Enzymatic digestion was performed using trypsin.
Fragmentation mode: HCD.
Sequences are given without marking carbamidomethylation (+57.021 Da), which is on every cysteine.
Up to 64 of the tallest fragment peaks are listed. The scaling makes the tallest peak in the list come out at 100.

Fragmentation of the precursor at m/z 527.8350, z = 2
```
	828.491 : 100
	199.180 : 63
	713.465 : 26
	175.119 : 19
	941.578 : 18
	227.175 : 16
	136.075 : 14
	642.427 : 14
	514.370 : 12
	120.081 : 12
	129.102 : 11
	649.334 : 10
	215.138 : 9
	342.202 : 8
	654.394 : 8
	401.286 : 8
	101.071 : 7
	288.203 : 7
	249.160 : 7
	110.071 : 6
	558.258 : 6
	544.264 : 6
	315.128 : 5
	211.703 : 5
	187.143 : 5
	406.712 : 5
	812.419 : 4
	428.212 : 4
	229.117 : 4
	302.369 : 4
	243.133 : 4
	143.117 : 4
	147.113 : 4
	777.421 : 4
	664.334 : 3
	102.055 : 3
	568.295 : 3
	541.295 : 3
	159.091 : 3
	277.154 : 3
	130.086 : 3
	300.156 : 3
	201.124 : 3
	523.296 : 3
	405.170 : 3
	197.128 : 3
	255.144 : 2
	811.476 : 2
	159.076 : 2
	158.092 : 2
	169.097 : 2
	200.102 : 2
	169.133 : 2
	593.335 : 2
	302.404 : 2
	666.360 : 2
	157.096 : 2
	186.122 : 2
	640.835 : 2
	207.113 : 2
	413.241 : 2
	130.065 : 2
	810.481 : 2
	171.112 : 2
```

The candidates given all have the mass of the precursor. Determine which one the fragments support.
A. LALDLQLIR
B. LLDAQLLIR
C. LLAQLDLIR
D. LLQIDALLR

LLDAQLLIR, choice B.

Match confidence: secure
Ions assigned: 101.07 -> immonium Q; 158.09 -> y1-NH3; 175.12 -> y1; 199.18 -> a2; 200.10 -> int(AQ); 201.12 -> int(LD-CO); 227.18 -> b2; 229.12 -> int(LD); 288.20 -> y2; 300.16 -> int(LDA); 315.13 -> int(DAQ); 342.20 -> b3; 401.29 -> y3; 413.24 -> b4; 428.21 -> int(LDAQ); 514.37 -> y4; 541.30 -> b5; 642.43 -> y5; 713.47 -> y6; 810.48 -> y7-H2O; 828.49 -> y7; 941.58 -> y8